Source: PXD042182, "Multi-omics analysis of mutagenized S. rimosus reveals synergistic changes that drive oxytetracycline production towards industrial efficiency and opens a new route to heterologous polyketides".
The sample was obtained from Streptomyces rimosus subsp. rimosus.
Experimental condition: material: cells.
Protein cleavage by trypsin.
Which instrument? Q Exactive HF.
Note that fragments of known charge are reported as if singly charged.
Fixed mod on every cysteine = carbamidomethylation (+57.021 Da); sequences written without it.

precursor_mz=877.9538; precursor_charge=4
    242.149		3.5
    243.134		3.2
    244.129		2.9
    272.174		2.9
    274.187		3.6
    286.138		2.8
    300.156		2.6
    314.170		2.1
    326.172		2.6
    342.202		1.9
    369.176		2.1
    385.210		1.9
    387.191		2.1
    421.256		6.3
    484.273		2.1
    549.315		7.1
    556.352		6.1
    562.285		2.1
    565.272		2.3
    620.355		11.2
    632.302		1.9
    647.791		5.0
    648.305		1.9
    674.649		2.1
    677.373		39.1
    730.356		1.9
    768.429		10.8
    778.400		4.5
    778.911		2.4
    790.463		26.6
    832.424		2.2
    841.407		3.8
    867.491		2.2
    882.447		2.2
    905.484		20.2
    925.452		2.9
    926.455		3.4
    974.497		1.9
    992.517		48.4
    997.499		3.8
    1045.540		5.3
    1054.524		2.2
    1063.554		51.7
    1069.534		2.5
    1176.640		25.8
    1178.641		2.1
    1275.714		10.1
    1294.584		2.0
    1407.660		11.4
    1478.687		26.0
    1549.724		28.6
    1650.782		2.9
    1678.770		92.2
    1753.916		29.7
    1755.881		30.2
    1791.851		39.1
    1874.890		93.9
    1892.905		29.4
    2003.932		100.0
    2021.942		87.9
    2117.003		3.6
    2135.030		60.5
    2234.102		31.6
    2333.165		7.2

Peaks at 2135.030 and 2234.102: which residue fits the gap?
It works out to 99.072, which fits valine (V) (residue mass 99.068).

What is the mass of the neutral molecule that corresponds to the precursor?
By the relation M = (m/z − 1.00728) × 4, M is 3507.786 Da.

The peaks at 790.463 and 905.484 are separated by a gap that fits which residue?
The gap amounts to 115.021; the matching residue is aspartate (D) at residue mass 115.027.

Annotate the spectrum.
2003.932	b(19)-H2O
1874.890	b(18)-H2O
1678.770	b(16)
2021.942	b(19)
2135.030	b(20)
1063.554	y(10)
992.517	y(9)
1791.851	b(17)
677.373	y(6)
2234.102	b(21)
1892.905	b(18)
1549.724	b(15)
790.463	y(7)
1478.687	b(14)
1176.640	y(11)
905.484	y(8)
1407.660	b(13)
620.355	y(5)
1275.714	y(12)
2333.165	b(22)
549.315	y(4)
421.256	y(3)
1045.540	y(10)-H2O
647.791	b(12)++
778.400	b(22)+++
2117.003	b(20)-H2O
274.187	y(2)
242.149	b(3)
243.134	EL internal
1650.782	a(16)
286.138	DLG internal
565.272	b(6)
674.649	b(19)+++
314.170	ELA internal
974.497	y(9)-H2O
342.202	ELV internal
385.210	ELAA internal

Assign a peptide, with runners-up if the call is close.
VAAAHDERGEEELAAELTELVVLASDLGAQFVR
Assignment confidence: high, 99%

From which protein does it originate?
3-dehydroshikimate dehydratase (asbF, A0ABY3Z6R1), residues 60 to 92.

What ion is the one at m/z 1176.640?
Ion: y(11). m/z: 1176.640. Corresponds to the last 11 residues (LASDLGAQFVR), charge 1+.

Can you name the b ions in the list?
b3, b6, b12, b13, b14, b15, b16, b17, b18, b19, b20, b21 and b22.

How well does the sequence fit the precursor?
Calc. m/z 877.9534, error +0.4 ppm.